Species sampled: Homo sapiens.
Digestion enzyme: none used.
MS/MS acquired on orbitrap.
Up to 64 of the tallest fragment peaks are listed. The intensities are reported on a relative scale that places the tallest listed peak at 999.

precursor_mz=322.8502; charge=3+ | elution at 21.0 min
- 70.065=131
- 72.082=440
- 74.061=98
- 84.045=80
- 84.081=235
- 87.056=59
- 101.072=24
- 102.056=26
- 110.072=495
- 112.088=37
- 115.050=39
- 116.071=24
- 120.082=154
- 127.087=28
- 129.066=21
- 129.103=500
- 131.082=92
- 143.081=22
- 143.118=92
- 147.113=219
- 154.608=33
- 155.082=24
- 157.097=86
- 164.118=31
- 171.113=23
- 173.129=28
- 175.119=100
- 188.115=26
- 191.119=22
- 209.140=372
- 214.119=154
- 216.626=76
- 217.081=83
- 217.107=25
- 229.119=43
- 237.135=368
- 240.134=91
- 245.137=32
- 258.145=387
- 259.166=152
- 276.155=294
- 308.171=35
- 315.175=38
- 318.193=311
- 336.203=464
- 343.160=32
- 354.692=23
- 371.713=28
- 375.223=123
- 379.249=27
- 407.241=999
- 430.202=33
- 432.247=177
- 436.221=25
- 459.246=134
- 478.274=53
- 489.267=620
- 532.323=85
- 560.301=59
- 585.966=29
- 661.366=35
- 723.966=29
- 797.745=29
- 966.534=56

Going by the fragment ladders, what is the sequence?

Precursor m/z 322.8502, charge 3+, neutral mass 965.529 Da.

From a start of water plus a proton (19.018), the y ions read from the C-terminal end:
y1 147.113: +128.095 = K
y2 276.155: +129.042 = E
y3 375.223: +99.068 = V
y4 432.247: +57.024 = G
y5 489.267: +57.020 = G
y6 560.301: +71.034 = A
MH+ - last y ion: 406.24 = an unassigned stretch

b ions in order from the N-terminus, measured from a proton (1.007):
b2 237.135: +236.128 = a gap, perhaps H + V
b3 336.203: +99.068 = V
b4 407.241: +71.038 = A
b5 478.274: +71.033 = A

What the steps support is [236.128]VAAGGVEK; they leave the rest open.

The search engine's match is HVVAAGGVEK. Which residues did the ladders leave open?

236.128 Da is HV, whose residues add up to 236.127.
Calculated mass 965.529 Da; observed 965.529 Da.

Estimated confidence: firm
Fragment annotation: immonium V at 72.08; y1++ at 74.06; immonium E-H2O at 84.05; immonium K-NH3 at 84.08; internal GG-CO at 87.06; internal AG-CO at 101.07; immonium E at 102.06; immonium H at 110.07; internal GG at 115.05; internal AG at 129.07; y1-H2O+ at 129.10; internal AA at 143.08; internal VA-CO at 143.12; y1+ at 147.11; internal GV at 157.10; internal VA at 171.11; y3++ at 188.12; a2+ at 209.14; internal GGV at 214.12; y4++ at 216.63; internal VE at 229.12; b2+ at 237.14; y5++ at 245.14; y2-H2O+ at 258.15; y2+ at 276.16; b3-H2O+ at 318.19; b3+ at 336.20; internal GGVE at 343.16; y3+ at 375.22; b4+ at 407.24; y4+ at 432.25; b5+ at 478.27; y5+ at 489.27; y6+ at 560.30; precursor+ at 966.53